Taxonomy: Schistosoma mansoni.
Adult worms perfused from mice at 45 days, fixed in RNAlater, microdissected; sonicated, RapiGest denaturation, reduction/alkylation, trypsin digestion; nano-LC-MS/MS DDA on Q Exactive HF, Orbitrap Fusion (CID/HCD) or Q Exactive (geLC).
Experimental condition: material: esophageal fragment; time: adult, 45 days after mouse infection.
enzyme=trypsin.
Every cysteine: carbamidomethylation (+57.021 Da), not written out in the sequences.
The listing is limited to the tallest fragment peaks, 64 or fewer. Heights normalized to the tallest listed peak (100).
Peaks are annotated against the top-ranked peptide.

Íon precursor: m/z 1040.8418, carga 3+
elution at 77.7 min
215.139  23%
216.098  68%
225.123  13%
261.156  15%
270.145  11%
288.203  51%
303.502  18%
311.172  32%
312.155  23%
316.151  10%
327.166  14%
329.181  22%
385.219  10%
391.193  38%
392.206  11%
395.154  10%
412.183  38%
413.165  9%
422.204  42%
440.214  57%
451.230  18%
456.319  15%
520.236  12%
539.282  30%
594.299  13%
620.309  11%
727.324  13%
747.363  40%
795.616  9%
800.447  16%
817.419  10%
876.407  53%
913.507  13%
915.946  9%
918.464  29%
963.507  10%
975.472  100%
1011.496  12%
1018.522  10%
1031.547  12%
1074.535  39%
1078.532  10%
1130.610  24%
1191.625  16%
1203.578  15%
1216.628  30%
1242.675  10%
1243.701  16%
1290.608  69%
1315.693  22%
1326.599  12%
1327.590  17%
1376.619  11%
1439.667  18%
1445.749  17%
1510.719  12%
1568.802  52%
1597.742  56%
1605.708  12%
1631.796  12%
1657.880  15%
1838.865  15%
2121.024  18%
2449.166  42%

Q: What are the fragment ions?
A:
- 391.193: y3 +SER
- 520.236: y4 +E
- 747.363: y6 +QV
- 876.407: y7 +E
- 975.472: y8 +V
- 1074.535: y9 +V
- 1203.578: y10 +E
- 1290.608: y11 +S
- 1605.708: y14 +DAE
- 385.219: b3 +RVE
- 817.419: b7
- 918.464: b8 +T
- 1031.547: b9 +L
- 1216.628: b11 +GQ
- 1315.693: b12 +V
- 915.946: b17(2+)
- 451.230: b8-NH3(2+)
- 316.151: internal SEV

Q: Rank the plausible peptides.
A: RVEVFGETLGQVEADAESEVVEQVESER
Estimated probability: 99%